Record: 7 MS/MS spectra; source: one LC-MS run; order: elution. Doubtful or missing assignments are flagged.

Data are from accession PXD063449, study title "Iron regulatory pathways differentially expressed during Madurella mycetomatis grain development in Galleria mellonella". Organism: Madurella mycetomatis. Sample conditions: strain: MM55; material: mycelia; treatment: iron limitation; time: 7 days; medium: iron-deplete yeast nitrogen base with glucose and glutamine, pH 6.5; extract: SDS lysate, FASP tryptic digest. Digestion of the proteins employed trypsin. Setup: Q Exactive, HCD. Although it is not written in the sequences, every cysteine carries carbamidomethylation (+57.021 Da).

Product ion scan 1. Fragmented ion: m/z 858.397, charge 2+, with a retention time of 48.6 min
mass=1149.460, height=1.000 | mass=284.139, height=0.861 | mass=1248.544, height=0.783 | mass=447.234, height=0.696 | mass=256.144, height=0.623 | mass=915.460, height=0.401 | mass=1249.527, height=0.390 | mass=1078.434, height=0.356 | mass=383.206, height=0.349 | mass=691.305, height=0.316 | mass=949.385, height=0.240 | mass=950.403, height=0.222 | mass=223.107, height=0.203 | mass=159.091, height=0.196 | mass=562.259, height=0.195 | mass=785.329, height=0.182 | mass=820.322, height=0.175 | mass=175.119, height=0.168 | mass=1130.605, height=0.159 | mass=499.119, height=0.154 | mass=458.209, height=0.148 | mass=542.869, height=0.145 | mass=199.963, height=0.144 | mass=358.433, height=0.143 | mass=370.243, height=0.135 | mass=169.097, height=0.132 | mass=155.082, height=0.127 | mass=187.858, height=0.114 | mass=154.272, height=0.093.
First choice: ALPWVAEEEEDGQSR 99%
Modifications: none; Chemical formula: C73H110N20O28; Order not fixed by the main ion series: A1-W4, G12-S14
Matched peaks: y10 (1149.460), int PW (284.139), y11 (1248.544), y4 (447.234), int PW-CO (256.144), y9 (1078.434), y6 (691.305), y8 (949.385), imm(W) (159.091), y5 (562.259), y1 (175.119)

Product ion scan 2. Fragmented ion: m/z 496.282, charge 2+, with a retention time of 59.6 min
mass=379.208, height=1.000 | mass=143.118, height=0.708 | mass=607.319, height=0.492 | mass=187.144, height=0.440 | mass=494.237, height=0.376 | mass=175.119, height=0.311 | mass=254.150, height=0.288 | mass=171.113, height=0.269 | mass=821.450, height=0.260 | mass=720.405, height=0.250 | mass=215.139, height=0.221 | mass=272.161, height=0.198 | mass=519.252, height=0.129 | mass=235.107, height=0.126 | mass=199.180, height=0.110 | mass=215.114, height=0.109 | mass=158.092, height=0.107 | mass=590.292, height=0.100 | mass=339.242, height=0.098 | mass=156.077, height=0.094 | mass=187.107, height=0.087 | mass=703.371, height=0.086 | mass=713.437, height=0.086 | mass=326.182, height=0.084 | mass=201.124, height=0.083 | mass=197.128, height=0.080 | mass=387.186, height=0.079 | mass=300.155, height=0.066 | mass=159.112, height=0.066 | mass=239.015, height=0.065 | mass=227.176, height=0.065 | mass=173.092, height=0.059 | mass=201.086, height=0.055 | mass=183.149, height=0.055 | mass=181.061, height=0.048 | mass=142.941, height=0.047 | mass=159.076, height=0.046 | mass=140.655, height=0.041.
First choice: GITLIDFGR 99%
Modifications: none; Chemical formula: C45H74N12O13; Order not fixed by the main ion series: G1-I2, F7-G8
Matched peaks: y3 (379.208), a2 (143.118), y5 (607.319), int IT-CO (187.144), y4 (494.237), y1 (175.119), b3-H2O (254.150), b2 (171.113), y7 (821.450), y6 (720.405), int IT (215.139), b3 (272.161), int LI-CO (199.180), y2-NH3 (215.114), y1-NH3 (158.092), y5-NH3 (590.292), y6-NH3 (703.371), int IT-H2O (197.128), int LI (227.176)

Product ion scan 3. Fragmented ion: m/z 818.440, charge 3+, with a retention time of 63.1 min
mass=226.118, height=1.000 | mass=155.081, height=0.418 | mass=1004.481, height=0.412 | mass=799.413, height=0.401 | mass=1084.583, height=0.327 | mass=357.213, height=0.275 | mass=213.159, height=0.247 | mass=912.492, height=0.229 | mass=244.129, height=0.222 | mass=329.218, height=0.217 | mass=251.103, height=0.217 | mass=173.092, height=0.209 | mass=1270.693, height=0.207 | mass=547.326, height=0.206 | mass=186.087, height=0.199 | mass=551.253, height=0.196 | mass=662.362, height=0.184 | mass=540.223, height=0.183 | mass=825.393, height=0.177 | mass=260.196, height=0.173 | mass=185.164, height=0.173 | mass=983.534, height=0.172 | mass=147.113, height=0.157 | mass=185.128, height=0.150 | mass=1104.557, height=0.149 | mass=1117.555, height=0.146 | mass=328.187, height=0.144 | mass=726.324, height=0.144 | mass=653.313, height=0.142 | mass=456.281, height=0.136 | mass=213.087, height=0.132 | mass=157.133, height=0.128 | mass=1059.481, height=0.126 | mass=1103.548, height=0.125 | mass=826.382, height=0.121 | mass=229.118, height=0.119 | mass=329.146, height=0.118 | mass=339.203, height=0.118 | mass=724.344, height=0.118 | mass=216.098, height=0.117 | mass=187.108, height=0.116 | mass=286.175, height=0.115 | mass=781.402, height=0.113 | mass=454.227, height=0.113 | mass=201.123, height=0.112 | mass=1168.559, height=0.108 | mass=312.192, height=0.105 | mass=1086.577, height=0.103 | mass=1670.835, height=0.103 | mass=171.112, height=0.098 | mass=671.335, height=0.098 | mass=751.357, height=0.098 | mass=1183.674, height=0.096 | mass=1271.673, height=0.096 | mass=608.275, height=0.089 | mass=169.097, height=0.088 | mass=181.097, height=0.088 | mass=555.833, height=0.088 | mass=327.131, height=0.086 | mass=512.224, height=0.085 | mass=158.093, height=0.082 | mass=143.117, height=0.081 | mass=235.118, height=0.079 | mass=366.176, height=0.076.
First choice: ATALVLDVGGANTSVTAIHDGMVLK 99%
Modifications: none; Chemical formula: C106H181N29O35S; Order not fixed by the main ion series: A1-T2, L6-T13, S14-V15, H19-D20, G21-V23
Matched peaks: b3-H2O (226.118), b2-H2O (155.081), y7 (799.413), y10 (1084.583), b4 (357.213), int LV (213.159), y8 (912.492), b3 (244.129), a4 (329.218), b2 (173.092), y12 (1270.693), y5 (547.326), int AN (186.087), y2 (260.196), int LV-CO (185.164), y9 (983.534), y1 (147.113), int AL (185.128), int VLD (328.187), b5 (456.281), int AL-CO (157.133), int LD (229.118), int DVGG (329.146), b4-H2O (339.203), int NT (216.098), int SV (187.108), int TAL (286.175), y7-H2O (781.402), int VT (201.123), int SV-H2O (169.097), int AN-CO (158.093), int IHD (366.176)

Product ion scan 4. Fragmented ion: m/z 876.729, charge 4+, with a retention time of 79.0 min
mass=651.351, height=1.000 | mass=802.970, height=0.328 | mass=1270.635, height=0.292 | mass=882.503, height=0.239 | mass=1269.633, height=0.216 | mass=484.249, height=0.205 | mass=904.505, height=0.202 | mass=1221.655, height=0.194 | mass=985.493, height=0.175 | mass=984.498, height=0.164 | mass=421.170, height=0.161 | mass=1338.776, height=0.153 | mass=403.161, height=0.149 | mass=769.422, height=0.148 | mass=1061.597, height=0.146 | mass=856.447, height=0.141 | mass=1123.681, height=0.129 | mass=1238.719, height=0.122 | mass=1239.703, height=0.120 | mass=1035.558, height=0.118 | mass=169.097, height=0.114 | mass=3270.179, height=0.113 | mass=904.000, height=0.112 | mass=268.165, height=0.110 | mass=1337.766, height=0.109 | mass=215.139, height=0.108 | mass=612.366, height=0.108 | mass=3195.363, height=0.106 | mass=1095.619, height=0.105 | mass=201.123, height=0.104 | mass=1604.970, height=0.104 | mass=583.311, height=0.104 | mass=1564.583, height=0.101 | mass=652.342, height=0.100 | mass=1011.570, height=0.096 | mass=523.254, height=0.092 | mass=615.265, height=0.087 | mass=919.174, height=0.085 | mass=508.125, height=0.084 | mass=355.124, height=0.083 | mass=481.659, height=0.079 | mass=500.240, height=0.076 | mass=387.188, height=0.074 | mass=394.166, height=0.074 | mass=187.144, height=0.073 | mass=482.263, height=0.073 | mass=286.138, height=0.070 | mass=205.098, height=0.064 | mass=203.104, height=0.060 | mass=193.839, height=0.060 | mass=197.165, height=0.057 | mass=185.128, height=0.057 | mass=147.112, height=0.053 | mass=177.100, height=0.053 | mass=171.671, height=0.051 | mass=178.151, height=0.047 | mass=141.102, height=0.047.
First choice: KILAGEEDQLGDITTLSDPAVVDKIISVVHEAK 90%
Modifications: none; Chemical formula: C154H259N39O53; Order not fixed by the main ion series: K1-E6, E7-D8, L10-D12, T14-L16, S17-D18, P19-V21, K24-I25, S27-V28, H30-A32
Matched peaks: y15++ (802.970), b12 isotope (1270.635), y8 (882.503), b12 (1269.633), y4 (484.249), y17++ isotope (904.505), b9 isotope (985.493), b9 (984.498), y12 isotope (1338.776), y7 (769.422), y20++ (1061.597), b8 (856.447), y10 (1123.681), y11 (1238.719), y17++ (904.000), int PAV (268.165), y12 (1337.766), b6 (612.366), y2-NH3 (201.123), y5 (583.311), int GDIT (387.188), int PAVVD (482.263), int LGD (286.138), y1 (147.112)

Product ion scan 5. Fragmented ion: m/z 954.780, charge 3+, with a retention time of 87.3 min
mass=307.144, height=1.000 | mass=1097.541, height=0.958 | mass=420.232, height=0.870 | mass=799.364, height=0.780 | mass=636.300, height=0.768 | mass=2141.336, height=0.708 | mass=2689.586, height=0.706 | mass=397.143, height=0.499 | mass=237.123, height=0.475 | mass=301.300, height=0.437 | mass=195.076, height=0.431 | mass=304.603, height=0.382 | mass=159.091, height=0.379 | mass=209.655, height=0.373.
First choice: NPDSDSSKWLTYEELANLYSELCK 60%; or none of these 40%
Matched peaks: y2 (307.144), y9 (1097.541), y3 (420.232), y6 (799.364), y5 (636.300), b4-NH3 (397.143), b2-NH3 (195.076), imm(W) (159.091)

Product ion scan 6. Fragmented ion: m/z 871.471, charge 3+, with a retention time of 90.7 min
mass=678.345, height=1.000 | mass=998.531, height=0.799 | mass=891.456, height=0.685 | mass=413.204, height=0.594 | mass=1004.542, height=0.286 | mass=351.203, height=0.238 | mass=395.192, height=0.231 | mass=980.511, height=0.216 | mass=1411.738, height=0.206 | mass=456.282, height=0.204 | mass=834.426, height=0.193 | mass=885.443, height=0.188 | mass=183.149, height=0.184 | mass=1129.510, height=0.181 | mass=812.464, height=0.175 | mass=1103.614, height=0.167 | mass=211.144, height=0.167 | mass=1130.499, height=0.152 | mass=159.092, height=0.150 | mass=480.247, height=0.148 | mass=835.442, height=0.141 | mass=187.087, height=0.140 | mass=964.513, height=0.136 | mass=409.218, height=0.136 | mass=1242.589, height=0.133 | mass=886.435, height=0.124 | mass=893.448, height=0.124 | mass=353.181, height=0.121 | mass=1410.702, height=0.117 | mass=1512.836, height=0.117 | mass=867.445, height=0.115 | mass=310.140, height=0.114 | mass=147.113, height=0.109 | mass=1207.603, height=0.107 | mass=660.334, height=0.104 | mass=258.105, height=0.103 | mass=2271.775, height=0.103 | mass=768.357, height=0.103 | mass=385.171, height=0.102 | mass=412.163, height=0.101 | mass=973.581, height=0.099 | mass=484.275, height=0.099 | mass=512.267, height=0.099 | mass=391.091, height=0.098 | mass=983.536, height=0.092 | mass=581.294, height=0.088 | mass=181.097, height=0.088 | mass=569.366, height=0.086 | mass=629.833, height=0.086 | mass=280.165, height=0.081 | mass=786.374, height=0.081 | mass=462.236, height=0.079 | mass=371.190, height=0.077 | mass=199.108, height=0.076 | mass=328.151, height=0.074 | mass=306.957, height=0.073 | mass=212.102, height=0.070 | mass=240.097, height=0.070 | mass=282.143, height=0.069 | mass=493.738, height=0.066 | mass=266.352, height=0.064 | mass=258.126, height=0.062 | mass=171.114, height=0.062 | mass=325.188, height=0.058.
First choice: EGWGLKDVLPLSDVVIGGVPTEGFK 99%
Modifications: none; Chemical formula: C121H190N28O36; Order not fixed by the main ion series: E1-D7, P10-V14, G18-V19, G23-F24
Matched peaks: y6 (678.345), b9 (998.531), y9 (891.456), int PLSD (413.204), y10 (1004.542), y3 (351.203), b9-H2O (980.511), int LKDV (456.282), y8 (834.426), b8 (885.443), int LP-CO (183.149), y11 (1103.614), int LP (211.144), imm(W) (159.092), y4 (480.247), b8-H2O (867.445), int PTE-H2O (310.140), y1 (147.113), y6-H2O (660.334), b7-H2O (768.357), int PTEG (385.171), b4-H2O (412.163), int PLSDV (512.267), y5 (581.294), int PT-H2O (181.097), b7 (786.374), y4-H2O (462.236), int PT (199.108), int PTE (328.151), y5-H2O++ (282.143), int GL (171.114)
Another precursor seems to contribute: EQLLLGVLDCDLIGFHTYDYAR/3 at m/z 871.10, with b3 (371.190), y3 (409.218), b4 (484.275), y9 (1129.510), y10 (1242.589)

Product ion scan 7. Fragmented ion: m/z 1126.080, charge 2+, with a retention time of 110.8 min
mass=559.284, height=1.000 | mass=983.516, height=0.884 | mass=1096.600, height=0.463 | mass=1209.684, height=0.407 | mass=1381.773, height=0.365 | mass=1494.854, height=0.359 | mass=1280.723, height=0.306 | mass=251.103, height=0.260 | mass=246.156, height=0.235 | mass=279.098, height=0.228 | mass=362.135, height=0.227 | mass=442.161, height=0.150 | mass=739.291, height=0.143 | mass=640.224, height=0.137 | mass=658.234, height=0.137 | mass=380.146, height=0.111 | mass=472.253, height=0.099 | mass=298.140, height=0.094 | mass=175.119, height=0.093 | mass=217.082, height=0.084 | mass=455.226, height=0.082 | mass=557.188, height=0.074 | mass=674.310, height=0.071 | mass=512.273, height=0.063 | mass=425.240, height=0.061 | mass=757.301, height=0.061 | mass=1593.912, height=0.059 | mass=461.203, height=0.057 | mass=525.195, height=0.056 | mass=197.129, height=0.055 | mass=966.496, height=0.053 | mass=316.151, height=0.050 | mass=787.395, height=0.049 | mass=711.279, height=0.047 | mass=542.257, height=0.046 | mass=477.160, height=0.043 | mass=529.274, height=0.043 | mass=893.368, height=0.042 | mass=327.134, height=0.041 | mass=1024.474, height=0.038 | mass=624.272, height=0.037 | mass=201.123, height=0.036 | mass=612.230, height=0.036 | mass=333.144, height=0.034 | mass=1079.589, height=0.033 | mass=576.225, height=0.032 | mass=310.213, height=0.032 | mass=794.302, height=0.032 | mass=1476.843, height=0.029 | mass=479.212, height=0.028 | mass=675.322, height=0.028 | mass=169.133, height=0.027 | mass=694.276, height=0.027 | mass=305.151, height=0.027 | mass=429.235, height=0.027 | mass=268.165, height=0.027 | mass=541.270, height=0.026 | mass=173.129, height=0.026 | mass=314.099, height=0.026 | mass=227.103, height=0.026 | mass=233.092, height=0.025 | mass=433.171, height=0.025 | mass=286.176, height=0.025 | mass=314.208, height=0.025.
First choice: DYYDTVLTAILPVLDSPEAR 99%
Modifications: none; Chemical formula: C102H159N23O34; Order not fixed by the main ion series: D1-Y2, P12-V13, P17-E18
Matched peaks: y5 (559.284), y9 (983.516), y10 (1096.600), y11 (1209.684), y13 (1381.773), y14 (1494.854), y12 (1280.723), a2 (251.103), y2 (246.156), b2 (279.098), int YDT-H2O (362.135), b3 (442.161), b6-H2O (739.291), b5-H2O (640.224), b5 (658.234), int YDT (380.146), y4 (472.253), int PEA (298.140), y1 (175.119), int DT (217.082), y4-NH3 (455.226), b4 (557.188), y6 (674.310), int PVLDS (512.273), int PVLD (425.240), b6 (757.301), y15 (1593.912), int PV (197.129), y9-NH3 (966.496), int DTV (316.151), y7 (787.395), y5-NH3 (542.257), int YY (327.134), int TV (201.123), int LPV (310.213), y14-H2O (1476.843), int YDTV (479.212), int PV-CO (169.133), int DTVL (429.235), int LTA-H2O (268.165), y5-H2O (541.270), int TV-CO (173.129), int PE (227.103), int LTA (286.176), int TVL (314.208)